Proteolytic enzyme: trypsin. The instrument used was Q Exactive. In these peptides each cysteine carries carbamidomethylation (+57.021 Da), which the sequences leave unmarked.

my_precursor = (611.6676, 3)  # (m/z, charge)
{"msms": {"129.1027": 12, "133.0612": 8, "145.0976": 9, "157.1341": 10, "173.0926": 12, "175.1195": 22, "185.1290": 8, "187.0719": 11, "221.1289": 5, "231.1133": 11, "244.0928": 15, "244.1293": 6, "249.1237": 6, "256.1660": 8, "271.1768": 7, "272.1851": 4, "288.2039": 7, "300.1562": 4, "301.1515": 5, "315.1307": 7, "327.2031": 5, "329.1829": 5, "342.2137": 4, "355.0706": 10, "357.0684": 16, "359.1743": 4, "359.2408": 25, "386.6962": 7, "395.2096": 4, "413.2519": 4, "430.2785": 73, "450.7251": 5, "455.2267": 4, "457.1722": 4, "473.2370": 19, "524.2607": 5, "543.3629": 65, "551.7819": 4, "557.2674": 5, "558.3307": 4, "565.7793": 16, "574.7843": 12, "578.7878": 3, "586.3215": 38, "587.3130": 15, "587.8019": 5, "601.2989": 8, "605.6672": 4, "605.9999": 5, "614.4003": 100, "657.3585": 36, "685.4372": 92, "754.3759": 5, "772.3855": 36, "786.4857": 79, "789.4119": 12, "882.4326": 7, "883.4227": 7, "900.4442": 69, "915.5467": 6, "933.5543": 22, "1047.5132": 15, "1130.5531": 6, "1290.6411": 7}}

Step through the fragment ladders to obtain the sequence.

Precursor at m/z 611.6676 and 3+, hence neutral mass 1831.981 Da.

y series, C-terminal residue first, counted from water plus a proton (19.018):
y1 175.1195: +156.1017 = R
y2 288.2039: +113.0844 = L/I
y3 359.2408: +71.0369 = A
y4 430.2785: +71.0377 = A
y5 543.3629: +113.0844 = L/I
y6 614.4003: +71.0374 = A
y7 685.4372: +71.0369 = A
y8 786.4857: +101.0485 = T
y9 933.5543: +147.0686 = F
MH+ - last y ion: 899.43 = an unread stretch

b ladder (N-terminus first), start = proton (1.007):
b(n) 301.1515: +300.1442 = an unread stretch
b(n) 473.2370: +172.0855 = perhaps A + T (order unknown)
b(n) 586.3215: +113.0845 = L/I
b(n) 657.3585: +71.0370 = A
b(n) 772.3855: +115.0270 = D
b(n) 900.4442: +128.0587 = Q
b(n) 1047.5132: +147.0690 = F
b(n) 1290.6411: +243.1279 = perhaps D + K, or R + S (order unknown)

From these steps alone: [gap 300.1442][gap 172.0855]LADQFTAALAALR. Read L as L or I.

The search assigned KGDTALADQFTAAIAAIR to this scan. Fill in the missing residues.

300.1442: KGD, 300.143 by calculation
172.0855: TA, 172.085 by calculation
Total: 1831.979 Da calculated, 1831.981 Da from the precursor.

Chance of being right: 99%
Annotated peaks: {"145.10": "internal TA-CO", "157.13": "internal AL-CO", "173.09": "internal TA", "175.12": "y1", "185.13": "internal AL", "187.07": "internal AD", "221.13": "internal FT-CO", "231.11": "internal FT-H2O", "244.09": "internal DQ", "244.13": "internal TAA", "249.12": "internal FT", "256.17": "internal ALA", "271.18": "y2-NH3", "272.19": "y5^2", "288.20": "y2", "300.16": "internal LAD", "301.15": "b3", "315.13": "internal ADQ", "327.20": "internal AAIA", "329.18": "b7^2", "342.21": "y3-NH3", "359.24": "y3", "386.70": "b8^2", "413.25": "y4-NH3", "430.28": "y4", "450.73": "b9^2", "455.23": "b5-H2O", "473.24": "b5", "524.26": "b10^2", "543.36": "y5", "565.78": "b11-H2O^2", "574.78": "b11^2", "586.32": "b6", "601.30": "b12-H2O^2", "605.67": "precursor-H2O^3", "606.00": "precursor-H2O^3 M+1", "614.40": "y6", "657.36": "b7", "685.44": "y7", "754.38": "b8-H2O", "772.39": "b8", "786.49": "y8", "882.43": "b9-H2O", "883.42": "b9-NH3", "900.44": "b9", "915.55": "y9-H2O", "933.55": "y9", "1047.51": "b10", "1130.55": "b11-H2O", "1290.64": "b13"}